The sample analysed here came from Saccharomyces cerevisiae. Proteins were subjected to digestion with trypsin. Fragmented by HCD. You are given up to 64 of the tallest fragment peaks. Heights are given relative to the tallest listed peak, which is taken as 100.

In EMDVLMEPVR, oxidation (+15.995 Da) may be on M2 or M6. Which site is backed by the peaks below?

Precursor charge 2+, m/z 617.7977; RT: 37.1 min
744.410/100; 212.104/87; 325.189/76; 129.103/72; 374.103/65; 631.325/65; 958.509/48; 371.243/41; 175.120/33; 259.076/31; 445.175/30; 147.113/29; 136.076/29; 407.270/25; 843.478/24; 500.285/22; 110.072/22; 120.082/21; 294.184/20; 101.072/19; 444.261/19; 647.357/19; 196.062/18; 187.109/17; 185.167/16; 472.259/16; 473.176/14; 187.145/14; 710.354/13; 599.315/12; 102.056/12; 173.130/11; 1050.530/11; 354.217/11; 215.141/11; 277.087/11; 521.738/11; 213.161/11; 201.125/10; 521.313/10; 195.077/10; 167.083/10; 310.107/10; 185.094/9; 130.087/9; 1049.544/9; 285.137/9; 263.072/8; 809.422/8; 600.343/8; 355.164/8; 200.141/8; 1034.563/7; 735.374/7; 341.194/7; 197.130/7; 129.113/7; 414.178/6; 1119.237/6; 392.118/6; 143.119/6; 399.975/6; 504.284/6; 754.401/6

Modified at M2: EM[+15.9949]DVLMEPVR. Looking at y(5) at 631.325, y(6) at 744.410 and y(8) at 958.509, the match is with M2, not with M6.

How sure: very strong, 99%
Explained peaks:
- y(6), 744.410
- b(3)-H2O, 374.103
- y(5), 631.325
- y(8), 958.509
- y(3), 371.243
- y(1), 175.120
- b(2)-H2O, 259.076
- y(7), 843.478
- y(4), 500.285
- b(4)-H2O, 473.176
- a(1), 102.056
- y(3)-NH3, 354.217
- b(2), 277.087
- Imm-R, 129.113
- b(3), 392.118